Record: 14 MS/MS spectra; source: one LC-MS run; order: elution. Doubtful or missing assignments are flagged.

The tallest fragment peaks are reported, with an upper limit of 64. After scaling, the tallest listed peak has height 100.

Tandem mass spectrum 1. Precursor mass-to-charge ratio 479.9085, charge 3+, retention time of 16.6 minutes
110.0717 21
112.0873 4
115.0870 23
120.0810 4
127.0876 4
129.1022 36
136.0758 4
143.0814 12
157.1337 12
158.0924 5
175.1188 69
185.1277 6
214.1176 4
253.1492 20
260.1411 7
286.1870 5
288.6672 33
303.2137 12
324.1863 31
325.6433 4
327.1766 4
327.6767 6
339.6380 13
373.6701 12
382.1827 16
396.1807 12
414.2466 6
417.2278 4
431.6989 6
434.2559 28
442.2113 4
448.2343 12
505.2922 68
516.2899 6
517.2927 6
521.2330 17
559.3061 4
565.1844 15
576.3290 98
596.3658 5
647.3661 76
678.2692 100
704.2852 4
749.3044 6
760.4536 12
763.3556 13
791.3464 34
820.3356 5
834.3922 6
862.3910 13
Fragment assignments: no assignments
Candidates: unidentified
Observed mass: 1436.704 Da

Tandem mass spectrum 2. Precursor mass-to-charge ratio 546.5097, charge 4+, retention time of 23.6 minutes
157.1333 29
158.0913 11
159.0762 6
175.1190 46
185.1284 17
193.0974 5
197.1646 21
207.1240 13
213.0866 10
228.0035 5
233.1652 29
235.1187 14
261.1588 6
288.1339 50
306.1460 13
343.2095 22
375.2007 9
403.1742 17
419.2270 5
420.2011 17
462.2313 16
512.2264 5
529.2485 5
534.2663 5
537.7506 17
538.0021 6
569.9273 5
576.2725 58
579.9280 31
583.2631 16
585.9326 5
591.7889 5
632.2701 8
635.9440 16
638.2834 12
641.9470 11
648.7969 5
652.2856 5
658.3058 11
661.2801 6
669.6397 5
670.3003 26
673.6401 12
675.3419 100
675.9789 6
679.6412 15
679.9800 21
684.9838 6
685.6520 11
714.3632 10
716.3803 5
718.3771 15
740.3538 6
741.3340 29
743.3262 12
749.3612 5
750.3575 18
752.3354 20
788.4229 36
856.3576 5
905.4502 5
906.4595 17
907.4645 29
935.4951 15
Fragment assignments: y1 (175.12), y3 (420.20), y4 (583.26), y5 (670.30), y6 (741.33), y7 (856.36), y10²⁺ (591.79), y11²⁺ (661.28), y15³⁺ (585.93), y18³⁺ (685.65), b7²⁺ (375.20), b15³⁺ (534.27), y1-NH3 (158.09), y3-NH3 (403.17), y5-H2O (652.29), y13-H2O²⁺ (752.34)
Candidates:
  KLGEPHSIDRLGDASYNMR with an aluminium ion in place of three protons (+23.958 Da); the site is not settled (confidence 90%)
Observed mass: 2182.010 Da

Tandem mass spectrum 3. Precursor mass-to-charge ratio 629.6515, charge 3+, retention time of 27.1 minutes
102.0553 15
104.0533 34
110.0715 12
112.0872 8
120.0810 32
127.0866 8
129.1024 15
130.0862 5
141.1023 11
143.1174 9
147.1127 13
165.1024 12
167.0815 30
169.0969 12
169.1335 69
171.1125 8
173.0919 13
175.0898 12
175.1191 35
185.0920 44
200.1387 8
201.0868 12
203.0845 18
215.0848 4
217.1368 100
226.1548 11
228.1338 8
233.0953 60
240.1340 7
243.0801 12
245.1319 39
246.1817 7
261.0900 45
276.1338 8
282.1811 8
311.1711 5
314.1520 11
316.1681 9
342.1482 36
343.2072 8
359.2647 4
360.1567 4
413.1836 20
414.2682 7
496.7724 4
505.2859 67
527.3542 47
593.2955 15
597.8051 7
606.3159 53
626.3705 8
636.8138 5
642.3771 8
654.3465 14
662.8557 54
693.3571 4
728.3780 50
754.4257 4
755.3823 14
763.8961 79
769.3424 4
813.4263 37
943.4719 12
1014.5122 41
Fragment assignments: y1 (175.12), y9²⁺ (505.29), y11²⁺ (606.32), y12²⁺ (662.86), y13²⁺ (728.38), y14²⁺ (763.90), y15²⁺ (813.43), b2 (261.09), b3 (360.16), y6-NH3 (626.37), y7-NH3 (754.43), y9-NH3²⁺ (496.77), y11-NH3²⁺ (597.81), y12-NH3²⁺ (654.35), y14-NH3²⁺ (755.38), b2-H2O (243.08), b3-H2O (342.15), b4-H2O (413.18), a1 (102.06), a2 (233.10), parent²⁺ (943.47), internal-VA-CO (143.12), internal-VA (171.11), internal-AM-CO (175.09), internal-AM (203.08), internal-ML-CO (217.14), internal-ML (245.13), internal-AML (316.17), immonium M (104.05), immonium H (110.07), immonium R-NH3 (112.09)
Candidates:
  EMVAMLSDTHQAAARVR isolated at M+1 (confidence 90%)
Monoisotopic mass: 1884.9298 Da
Matched intensity: 64%
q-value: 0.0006
Observed mass: 1885.933 Da (M+1 peak)

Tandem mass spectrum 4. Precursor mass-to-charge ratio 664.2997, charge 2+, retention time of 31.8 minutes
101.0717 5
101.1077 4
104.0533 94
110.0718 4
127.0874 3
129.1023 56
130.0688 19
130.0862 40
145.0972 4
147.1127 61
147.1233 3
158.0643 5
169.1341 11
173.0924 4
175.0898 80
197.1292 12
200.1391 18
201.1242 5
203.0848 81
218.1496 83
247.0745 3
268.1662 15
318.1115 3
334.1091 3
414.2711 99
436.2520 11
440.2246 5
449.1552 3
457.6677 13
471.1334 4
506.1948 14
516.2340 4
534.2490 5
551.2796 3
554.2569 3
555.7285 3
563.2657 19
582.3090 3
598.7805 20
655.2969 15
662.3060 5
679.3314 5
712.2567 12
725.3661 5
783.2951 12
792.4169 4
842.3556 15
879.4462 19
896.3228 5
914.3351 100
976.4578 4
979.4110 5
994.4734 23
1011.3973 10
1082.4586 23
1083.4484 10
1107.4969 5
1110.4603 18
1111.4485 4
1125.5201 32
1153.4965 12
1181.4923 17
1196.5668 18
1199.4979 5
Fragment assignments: y1 (147.11), y2 (218.15), y4 (414.27), y5 (551.28), y6 (679.33), y7 (792.42), y8 (879.45), y8²⁺ (440.22), y9 (994.47), y10 (1125.52), y10²⁺ (563.27), y11 (1196.57), y11²⁺ (598.78), b2 (203.08), b4 (449.16), b8 (914.34), b9 (1011.40), b10 (1110.46), b11 (1181.49), y1-H2O (129.10), y1-NH3 (130.09), y2-H2O (200.14), y2-NH3 (201.12), y5-NH3 (534.25), y6-NH3 (662.31), y9-H2O (976.46), y10-H2O (1107.50), y10-H2O²⁺ (554.26), b8-H2O (896.32), a2 (175.09), a10 (1082.46), a11 (1153.50), parent-H2O²⁺ (655.30), internal-PV-CO (169.13), internal-PV (197.13), internal-MD (247.07), internal-PVA (268.17), internal-AMD (318.11), internal-MDS (334.11), immonium Q (101.07), immonium K (101.11), immonium M (104.05)
Candidates:
  MAMDSLQDPVAK + a sodium ion in place of a proton (+21.982 Da) (site open) (confidence 90%)
Observed mass: 1326.585 Da

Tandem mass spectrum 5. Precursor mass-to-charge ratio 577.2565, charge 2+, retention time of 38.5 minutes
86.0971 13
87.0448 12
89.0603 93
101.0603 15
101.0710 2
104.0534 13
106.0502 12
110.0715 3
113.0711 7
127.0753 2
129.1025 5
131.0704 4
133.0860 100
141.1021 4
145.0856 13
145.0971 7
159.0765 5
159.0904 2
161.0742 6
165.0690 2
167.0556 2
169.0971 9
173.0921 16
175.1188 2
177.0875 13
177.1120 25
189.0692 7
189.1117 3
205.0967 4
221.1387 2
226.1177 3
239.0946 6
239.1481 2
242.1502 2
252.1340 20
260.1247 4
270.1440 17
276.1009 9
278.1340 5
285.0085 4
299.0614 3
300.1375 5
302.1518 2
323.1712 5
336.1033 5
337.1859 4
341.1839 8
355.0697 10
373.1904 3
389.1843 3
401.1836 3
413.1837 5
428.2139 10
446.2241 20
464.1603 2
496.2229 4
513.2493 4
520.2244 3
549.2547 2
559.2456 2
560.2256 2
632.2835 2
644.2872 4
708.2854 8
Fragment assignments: y1 (106.05), y2 (177.09), y3 (278.13), y5 (446.22), b2 (189.07), b3 (336.10), b4 (464.16), b6 (708.29), y2-H2O (159.08), y3-H2O (260.12), y5-H2O (428.21), b5-CH4SO (513.25), b5-NH3 (560.23), b6-CH4SO (644.29), a2 (161.07), internal-PAT-H2O (252.13), internal-PAT (270.14), internal-MPA (300.14), internal-PATA (341.18), internal-QLM (373.19), internal-M(ox)QL (389.18), internal-MPAT (401.18), internal-MM(ox)QL (520.22), immonium L/I (86.10), immonium Q (101.07), immonium M (104.05)
Candidates:
  GMM(ox)QLMPATAS (confidence 90%)
  GM(ox)MQLMPATAS (confidence 5%)
The peaks do not settle the modification site.
Monoisotopic mass: 1152.4977 Da
Matched intensity: 33%
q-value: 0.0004
Observed mass: 1152.498 Da

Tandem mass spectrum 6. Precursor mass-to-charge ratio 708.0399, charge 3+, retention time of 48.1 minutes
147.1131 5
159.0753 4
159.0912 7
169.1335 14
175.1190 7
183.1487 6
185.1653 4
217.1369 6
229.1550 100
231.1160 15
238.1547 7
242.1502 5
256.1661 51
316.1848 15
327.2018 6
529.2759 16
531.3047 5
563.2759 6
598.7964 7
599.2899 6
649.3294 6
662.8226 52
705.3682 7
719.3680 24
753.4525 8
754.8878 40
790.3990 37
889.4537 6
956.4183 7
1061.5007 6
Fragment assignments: y2 (229.16), y3 (316.18), y15²⁺ (705.37), b11²⁺ (563.28), b12²⁺ (598.80), b13²⁺ (662.82), b14²⁺ (719.37), b15²⁺ (754.89), b16²⁺ (790.40), internal-AS (159.08), internal-QI (242.15), internal-IAA (256.17)
Candidates:
  LRDADAAAGHFAQIAAVGASPI (confidence 90%)
Monoisotopic mass: 2121.0967 Da
Matched intensity: 72%
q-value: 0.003
Observed mass: 2121.098 Da

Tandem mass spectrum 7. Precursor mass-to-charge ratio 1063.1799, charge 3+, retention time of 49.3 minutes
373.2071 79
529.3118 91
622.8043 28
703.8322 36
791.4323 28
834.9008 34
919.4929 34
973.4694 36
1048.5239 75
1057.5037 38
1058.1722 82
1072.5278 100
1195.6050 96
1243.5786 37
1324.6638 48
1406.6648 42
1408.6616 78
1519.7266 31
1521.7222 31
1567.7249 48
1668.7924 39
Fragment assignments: y3 (373.21), y4 (529.31), y6 (791.43), y7 (919.49), y8 (1048.52), y9 (1195.61), y10 (1324.66), y12 (1567.72), y13 (1668.79), y13²⁺ (834.90), b9 (973.47), b10 (1072.53), b13 (1243.58), b14 (1406.66), b14²⁺ (703.83), b15 (1519.73), parent-NH3³⁺ (1057.50)
Candidates:
  N(deam)GTTLREEAVGGGYLTNEEFEQYVRPEK (confidence 80%)
Observed mass: 3186.518 Da

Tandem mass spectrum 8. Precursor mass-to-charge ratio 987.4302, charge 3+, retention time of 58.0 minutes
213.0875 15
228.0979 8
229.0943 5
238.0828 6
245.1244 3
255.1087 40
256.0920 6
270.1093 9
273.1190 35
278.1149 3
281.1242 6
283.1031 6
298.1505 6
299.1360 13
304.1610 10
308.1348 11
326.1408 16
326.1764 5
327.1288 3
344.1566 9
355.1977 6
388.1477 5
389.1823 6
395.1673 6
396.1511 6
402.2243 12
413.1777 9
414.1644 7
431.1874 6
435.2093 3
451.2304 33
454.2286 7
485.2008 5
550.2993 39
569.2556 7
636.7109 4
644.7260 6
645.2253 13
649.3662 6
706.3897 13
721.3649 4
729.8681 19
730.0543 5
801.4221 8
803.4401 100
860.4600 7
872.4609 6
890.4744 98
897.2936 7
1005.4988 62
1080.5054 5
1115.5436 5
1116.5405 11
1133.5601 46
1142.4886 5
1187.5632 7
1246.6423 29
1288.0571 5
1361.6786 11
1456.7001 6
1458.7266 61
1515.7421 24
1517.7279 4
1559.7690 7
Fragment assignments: y2 (304.16), y3 (451.23), y4 (550.30), y5 (649.37), y6 (706.39), y7 (803.44), y7²⁺ (402.22), y8 (890.47), y9 (1005.50), y10 (1133.56), y11 (1246.64), y12 (1361.68), y13 (1458.73), y13²⁺ (729.87), y14 (1559.77), b3 (273.12), b4 (344.16), b5 (431.19), b9 (897.29), y8-H2O (872.46), y10-H2O (1115.54), y10-NH3 (1116.54), b3-H2O (255.11), b3-NH3 (256.09), b4-NH3 (327.13), b5-H2O (413.18), b5-NH3 (414.16), b6-NH3 (485.20), a3 (245.12), internal-PD (213.09), internal-NN (229.09), internal-YN (278.11), internal-PDLQ (454.23), internal-PDLQD (569.26)
Candidates:
  ANSASANDLYNNLTPDLQDSPGVVFER plus an iron(III) ion in place of three protons (+52.911 Da), site not determined (confidence 90%)
Observed mass: 2959.269 Da

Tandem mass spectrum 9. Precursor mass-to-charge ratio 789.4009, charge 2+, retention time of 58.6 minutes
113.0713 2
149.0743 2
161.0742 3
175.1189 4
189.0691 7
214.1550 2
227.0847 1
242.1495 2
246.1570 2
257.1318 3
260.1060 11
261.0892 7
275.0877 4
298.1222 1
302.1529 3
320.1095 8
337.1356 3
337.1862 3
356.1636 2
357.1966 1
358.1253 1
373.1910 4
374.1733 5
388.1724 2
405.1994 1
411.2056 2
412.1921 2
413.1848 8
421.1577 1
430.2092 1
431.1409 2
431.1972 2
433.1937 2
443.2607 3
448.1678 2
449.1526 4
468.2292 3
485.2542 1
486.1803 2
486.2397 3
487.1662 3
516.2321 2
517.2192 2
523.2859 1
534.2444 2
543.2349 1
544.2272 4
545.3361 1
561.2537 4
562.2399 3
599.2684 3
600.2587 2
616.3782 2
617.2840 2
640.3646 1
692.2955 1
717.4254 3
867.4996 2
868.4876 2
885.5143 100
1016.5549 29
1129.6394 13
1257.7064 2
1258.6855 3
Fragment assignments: y1 (175.12), y2 (246.16), y5 (545.34), y6 (616.38), y7 (717.43), y9 (885.51), y9²⁺ (443.26), y10 (1016.55), y11 (1129.64), y12 (1257.71), b2 (189.07), b3 (320.11), b4 (448.17), b5 (561.25), b6 (692.30), y9-H2O (867.50), y9-NH3 (868.49), b4-NH3 (431.14), b5-NH3 (544.23), a2 (161.07), internal-QL-CO (214.16), internal-QL (242.15), internal-MQ (260.11), internal-MQL (373.19)
Candidates:
  GMMQLMPATASLVAR isolated at M+1 (confidence 85%)
Monoisotopic mass: 1575.7935 Da
Matched intensity: 68%
Observed mass: 1576.787 Da (M+1 peak)

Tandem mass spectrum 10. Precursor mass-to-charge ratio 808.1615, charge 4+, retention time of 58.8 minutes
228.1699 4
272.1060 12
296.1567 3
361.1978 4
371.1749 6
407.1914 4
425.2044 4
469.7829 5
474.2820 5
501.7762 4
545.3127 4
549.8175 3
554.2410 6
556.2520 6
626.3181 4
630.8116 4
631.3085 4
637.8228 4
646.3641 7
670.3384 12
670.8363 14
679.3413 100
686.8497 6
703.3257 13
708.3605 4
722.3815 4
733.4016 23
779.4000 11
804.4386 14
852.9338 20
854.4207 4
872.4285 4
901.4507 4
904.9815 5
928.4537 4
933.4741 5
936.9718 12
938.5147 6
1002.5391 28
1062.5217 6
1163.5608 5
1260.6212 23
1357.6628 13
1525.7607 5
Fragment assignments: y2 (361.20), y3 (474.28), y4 (545.31), y5 (646.36), y6 (733.40), y7 (804.44), y8 (933.47), y9 (1062.52), y10 (1163.56), y11 (1260.62), y11²⁺ (630.81), y12 (1357.66), y12²⁺ (679.34), y14 (1525.76), b5 (631.31), b12²⁺ (686.85), b13²⁺ (722.38), b14²⁺ (779.40), b15²⁺ (852.93), b16²⁺ (901.45), b17²⁺ (936.97), y12-H2O²⁺ (670.34), y12-NH3²⁺ (670.84), b17-NH3²⁺ (928.45), internal-PPTE (425.20), internal-PPTEE (554.24)
Candidates:
  (carb)-RKGMDTLALPM(ox)VANFPAPPTEEASTAIWR (confidence 55%)
  (carb)-RKGM(ox)DTLALPMVANFPAPPTEEASTAIWR (confidence 15%)
The peaks do not settle the modification site.
Observed mass: 3228.617 Da

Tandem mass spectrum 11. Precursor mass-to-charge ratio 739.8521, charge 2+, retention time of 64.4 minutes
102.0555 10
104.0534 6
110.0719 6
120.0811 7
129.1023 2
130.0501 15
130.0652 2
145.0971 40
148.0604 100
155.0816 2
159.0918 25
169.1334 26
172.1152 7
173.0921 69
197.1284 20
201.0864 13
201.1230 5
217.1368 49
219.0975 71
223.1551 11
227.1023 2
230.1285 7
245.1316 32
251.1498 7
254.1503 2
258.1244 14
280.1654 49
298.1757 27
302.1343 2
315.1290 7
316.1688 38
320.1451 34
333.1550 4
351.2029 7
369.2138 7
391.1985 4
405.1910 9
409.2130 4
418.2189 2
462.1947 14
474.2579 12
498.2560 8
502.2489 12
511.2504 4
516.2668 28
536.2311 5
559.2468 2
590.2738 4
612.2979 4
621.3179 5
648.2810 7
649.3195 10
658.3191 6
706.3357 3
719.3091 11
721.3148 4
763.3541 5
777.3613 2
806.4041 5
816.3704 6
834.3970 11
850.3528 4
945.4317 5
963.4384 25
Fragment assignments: y1 (148.06), y2 (219.10), y3 (320.15), y5 (516.27), b2 (245.13), b3 (316.17), b4 (502.25), b5 (649.32), b6 (706.34), b7 (763.35), b8 (834.40), b9 (963.44), y1-H2O (130.05), y2-H2O (201.09), y3-H2O (302.13), y5-H2O (498.26), b9-H2O (945.43), a2 (217.14), a5 (621.32), a8 (806.40), internal-TA-CO (145.10), internal-TA-H2O (155.08), internal-PV-CO (169.13), internal-TA (173.09), internal-PV (197.13), internal-VT (201.12), internal-EP (227.10), internal-AW-CO (230.13), internal-AW (258.12), internal-PVT-H2O (280.17), internal-PVT (298.18), internal-GGAE (315.13), internal-FGGA (333.16), internal-PVTA (369.21), internal-AWF (405.19), immonium E (102.06), immonium M (104.05), immonium F (120.08), immonium W (159.09)
Candidates:
  MIAWFGGAEPVTAE (confidence 99%)
Monoisotopic mass: 1477.6912 Da
Matched intensity: 85%
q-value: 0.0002
Observed mass: 1477.690 Da

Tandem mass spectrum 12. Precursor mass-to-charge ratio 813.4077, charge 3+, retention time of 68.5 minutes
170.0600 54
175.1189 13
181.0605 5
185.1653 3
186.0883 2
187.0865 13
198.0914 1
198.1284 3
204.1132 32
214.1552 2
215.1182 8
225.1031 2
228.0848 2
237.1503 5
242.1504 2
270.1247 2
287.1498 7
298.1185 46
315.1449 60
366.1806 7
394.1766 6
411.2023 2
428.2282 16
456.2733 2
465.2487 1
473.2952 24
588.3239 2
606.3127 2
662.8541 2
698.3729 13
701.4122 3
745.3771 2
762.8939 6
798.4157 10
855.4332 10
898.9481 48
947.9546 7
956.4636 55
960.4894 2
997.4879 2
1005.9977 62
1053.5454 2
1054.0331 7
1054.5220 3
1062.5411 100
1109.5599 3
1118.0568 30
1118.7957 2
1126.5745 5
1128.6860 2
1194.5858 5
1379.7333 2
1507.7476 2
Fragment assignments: y1 (175.12), y4 (473.30), y4²⁺ (237.15), y5 (588.32), y6 (701.41), y10²⁺ (606.31), y11²⁺ (662.85), y12²⁺ (698.37), y13²⁺ (762.89), y14²⁺ (798.42), y15²⁺ (855.43), y16²⁺ (898.95), y17²⁺ (956.46), y18²⁺ (1006.00), y19²⁺ (1062.54), y20²⁺ (1126.57), b2 (315.14), b3 (428.23), y8-NH3 (960.49), y10-NH3 (1194.59), y13-NH3 (1507.75), y17-NH3²⁺ (947.95), y18-NH3²⁺ (997.49), y19-NH3²⁺ (1054.03), y20-NH3²⁺ (1118.06), b2-NH3 (298.12), b3-NH3 (411.20), a2 (287.15), internal-NA (186.09), internal-QL-CO (214.16), internal-QL (242.15)
Candidates:
  WQLVDSNAEALSFFELDAARR (confidence 99%)
Monoisotopic mass: 2437.2026 Da
Matched intensity: 78%
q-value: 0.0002
Observed mass: 2437.201 Da

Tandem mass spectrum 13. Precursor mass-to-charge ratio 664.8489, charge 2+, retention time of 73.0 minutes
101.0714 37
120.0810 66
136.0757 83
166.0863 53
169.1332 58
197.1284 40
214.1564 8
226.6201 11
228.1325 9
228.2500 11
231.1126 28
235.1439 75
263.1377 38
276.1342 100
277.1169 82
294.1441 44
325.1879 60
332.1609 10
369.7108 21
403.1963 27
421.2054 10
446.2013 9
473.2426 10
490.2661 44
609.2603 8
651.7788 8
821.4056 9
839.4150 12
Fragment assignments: y1 (166.09), y2 (294.14), y4 (490.27), b2 (263.14), b4 (421.21), b8 (839.42), y2-H2O (276.13), y2-NH3 (277.12), y4-NH3 (473.24), b3-H2O (332.16), b4-H2O (403.20), b8-H2O (821.41), a2 (235.14), internal-PV-CO (169.13), internal-PV (197.13), internal-VQ (228.13), internal-PVQ (325.19), immonium Q (101.07), immonium F (120.08), immonium Y (136.08)
Candidates:
  YVSAITGFPVQF (confidence 90%)
Monoisotopic mass: 1327.6812 Da
Matched intensity: 89%
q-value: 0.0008
Observed mass: 1327.683 Da

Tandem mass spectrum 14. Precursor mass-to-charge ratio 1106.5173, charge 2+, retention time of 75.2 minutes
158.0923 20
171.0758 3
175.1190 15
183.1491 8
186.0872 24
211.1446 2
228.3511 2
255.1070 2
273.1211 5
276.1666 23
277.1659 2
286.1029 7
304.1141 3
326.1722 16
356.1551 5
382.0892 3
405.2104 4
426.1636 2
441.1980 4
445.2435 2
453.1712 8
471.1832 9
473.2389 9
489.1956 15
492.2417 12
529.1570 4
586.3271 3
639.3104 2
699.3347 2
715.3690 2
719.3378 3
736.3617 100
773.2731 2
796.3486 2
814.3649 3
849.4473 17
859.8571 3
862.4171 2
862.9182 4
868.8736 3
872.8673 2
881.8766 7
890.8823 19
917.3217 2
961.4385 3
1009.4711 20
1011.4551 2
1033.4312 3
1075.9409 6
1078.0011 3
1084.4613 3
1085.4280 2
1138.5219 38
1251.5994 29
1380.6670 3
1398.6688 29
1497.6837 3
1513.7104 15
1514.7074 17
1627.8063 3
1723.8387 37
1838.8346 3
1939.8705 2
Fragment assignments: y1 (175.12), y2 (276.17), y3 (405.21), y4 (492.24), y5 (639.31), y6 (736.36), y7 (849.45), y8 (1009.47), y9 (1138.52), y10 (1251.60), y11 (1398.67), y12 (1513.71), y14 (1723.84), y14²⁺ (862.42), b2 (186.09), b3 (273.12), b5 (489.20), b7 (699.33), b8 (814.36), b9 (961.44), y6-NH3 (719.34), y11-H2O (1380.67), b3-H2O (255.11), b4-H2O (356.16), b5-H2O (471.18), b8-H2O (796.35), a2 (158.09), internal-PL-CO (183.15), internal-PL (211.14), internal-STD-H2O (286.10), internal-STD (304.11), internal-DPL (326.17), internal-DPLD (441.20), internal-IPFS (445.24), internal-PLDF (473.24), internal-PLDFI (586.33), internal-PLDFIE (715.37), y14²⁺ isotope (862.92), y12 isotope (1514.71)
Candidates:
  (cam)-GASTDPLDFIEC(cam)IPFSETR (confidence 70%)
Observed mass: 2211.020 Da

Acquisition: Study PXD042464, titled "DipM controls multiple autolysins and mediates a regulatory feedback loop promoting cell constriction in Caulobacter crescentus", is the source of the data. Taxonomy: Caulobacter vibrioides. Recorded for this sample: strain: NA1000 derivative; material: cells; extract: anti-FLAG co-immunoprecipitation after formaldehyde crosslinking. Digestion protease: trypsin. Data were collected with HCD fragmentation on Q Exactive Plus.